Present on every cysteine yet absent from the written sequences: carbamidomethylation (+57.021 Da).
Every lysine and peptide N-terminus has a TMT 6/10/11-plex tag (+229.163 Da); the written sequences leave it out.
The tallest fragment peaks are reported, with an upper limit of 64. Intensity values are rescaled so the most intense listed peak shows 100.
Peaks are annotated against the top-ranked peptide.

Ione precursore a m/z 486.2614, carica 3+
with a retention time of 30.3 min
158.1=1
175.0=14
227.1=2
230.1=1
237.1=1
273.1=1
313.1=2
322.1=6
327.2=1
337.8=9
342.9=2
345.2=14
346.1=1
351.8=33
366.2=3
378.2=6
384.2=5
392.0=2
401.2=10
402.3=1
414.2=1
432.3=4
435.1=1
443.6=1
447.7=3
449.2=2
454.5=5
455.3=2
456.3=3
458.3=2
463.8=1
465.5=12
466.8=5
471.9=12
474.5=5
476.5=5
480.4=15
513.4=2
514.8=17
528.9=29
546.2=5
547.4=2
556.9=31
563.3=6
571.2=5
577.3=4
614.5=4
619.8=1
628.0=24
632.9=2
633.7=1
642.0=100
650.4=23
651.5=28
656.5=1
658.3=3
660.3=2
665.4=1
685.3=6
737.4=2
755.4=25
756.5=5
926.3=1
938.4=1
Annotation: y1 +R at 175.0; y3 +PE at 401.2; y5 +GI at 571.2; y6 +S at 658.3; y7 +P at 755.4; y7 2+ at 378.2; y8 2+ +R at 456.3; y10 2+ +SN at 556.9; b1 +D at 345.2; b2 +S at 432.3; b3 +N at 546.2; b4 2+ +R at 351.8; b8 2+ at 528.9; b9 2+ +P at 577.3; b10 2+ +E at 642.0; y3-NH3 at 384.2; b4-NH3 at 685.3; b10-H2O 2+ at 632.9; precursor-H2O 3+ at 480.4; y3 isotope at 402.3; b3 isotope at 547.4; y7 isotope at 756.5
Proposed sequence: DSNRPSGIPER
Reliability: very strong
PTMs: only the fixed ones
Chemical formula: C57[13C]4H102N19[15N]O21
Calculated mass: 1455.7633 Da
Mass error: -0.6 ppm
Share of listed intensity explained: 61%
Measured neutral mass: 1455.762 Da

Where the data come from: The sample comes from Homo sapiens. Sample details: material: bronchoalveolar lavage fluid supernatant; mixed groups: active TB pretreatment and end of treatment in one TMT set; extract: albumin and IgG depleted, C18 StageTip fractionated peptides; fraction: fraction 2. The protease here was trypsin. Instrument: Orbitrap Fusion Lumos; fragmentation: CID. Fragments were measured at unit resolution, so match them within 0.5 m/z.